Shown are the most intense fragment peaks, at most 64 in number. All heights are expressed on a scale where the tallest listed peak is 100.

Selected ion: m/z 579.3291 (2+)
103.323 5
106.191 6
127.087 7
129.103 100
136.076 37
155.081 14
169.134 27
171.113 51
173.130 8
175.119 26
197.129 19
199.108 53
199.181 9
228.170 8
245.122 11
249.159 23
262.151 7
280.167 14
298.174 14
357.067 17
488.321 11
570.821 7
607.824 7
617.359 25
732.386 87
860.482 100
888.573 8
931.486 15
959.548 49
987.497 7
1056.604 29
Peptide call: TPVKDEIISR
Conf.: possible, 50%
Competing matches: TPVKDEILSR - possible, 50%
I/L variants: identical fragment masses.
Interpreted peaks for the leading candidate: {"y1": 175.119, "y2": 262.151, "y4": 488.321, "y5": 617.359, "y6": 732.386, "y7": 860.482, "y8": 959.548, "y9": 1056.604, "b2": 199.108, "b3": 298.174, "y2-NH3": 245.122, "b3-H2O": 280.167, "a2": 171.113, "prec-NH3++": 570.821, "int. PV-CO": 169.134, "int. PV": 197.129, "int. VK": 228.170}

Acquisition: Sample origin: Bacillus subtilis subsp. subtilis str. 168. Sample conditions: strain: 168. Digestion of the proteins employed trypsin. Instrument = Q Exactive.